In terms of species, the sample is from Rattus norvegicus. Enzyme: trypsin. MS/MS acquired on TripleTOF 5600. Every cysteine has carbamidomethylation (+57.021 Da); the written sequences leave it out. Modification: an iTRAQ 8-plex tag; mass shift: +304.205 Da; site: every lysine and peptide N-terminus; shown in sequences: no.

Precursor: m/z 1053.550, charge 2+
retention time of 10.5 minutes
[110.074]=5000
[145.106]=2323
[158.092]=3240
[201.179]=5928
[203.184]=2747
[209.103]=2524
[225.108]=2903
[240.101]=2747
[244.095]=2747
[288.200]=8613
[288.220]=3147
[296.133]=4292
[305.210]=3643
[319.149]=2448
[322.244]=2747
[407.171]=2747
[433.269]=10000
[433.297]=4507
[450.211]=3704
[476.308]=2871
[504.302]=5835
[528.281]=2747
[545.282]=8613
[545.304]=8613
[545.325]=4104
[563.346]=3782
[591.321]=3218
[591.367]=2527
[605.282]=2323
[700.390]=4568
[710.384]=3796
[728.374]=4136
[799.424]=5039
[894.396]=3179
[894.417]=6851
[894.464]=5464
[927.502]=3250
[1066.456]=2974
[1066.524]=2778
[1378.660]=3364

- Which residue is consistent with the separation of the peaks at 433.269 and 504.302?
  For a gap of 71.033, the match is alanine (A), with residue mass 71.037.

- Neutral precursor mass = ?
  2105.085 Da, from (m/z − 1.00728) × 2.

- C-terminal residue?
  Arginine (R)

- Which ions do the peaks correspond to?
  y2 +IR = 288.20; y4 +QE = 545.30; y7 +AYD = 894.42; y9 +GD = 1066.46; y12 +AQL = 1378.66; b1 +Q = 433.27; b2 +A = 504.30; b5 +SHA = 799.42; b6 +Q = 927.50; y1-17 = 158.09; y4-17 = 528.28; b4-18 = 710.38; a2 = 476.31; a3 = 563.35; internal HA = 209.10; internal ASH = 296.13; intact tag = 305.21

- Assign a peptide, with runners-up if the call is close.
  QASHAQLGDAYDQEIR (99%)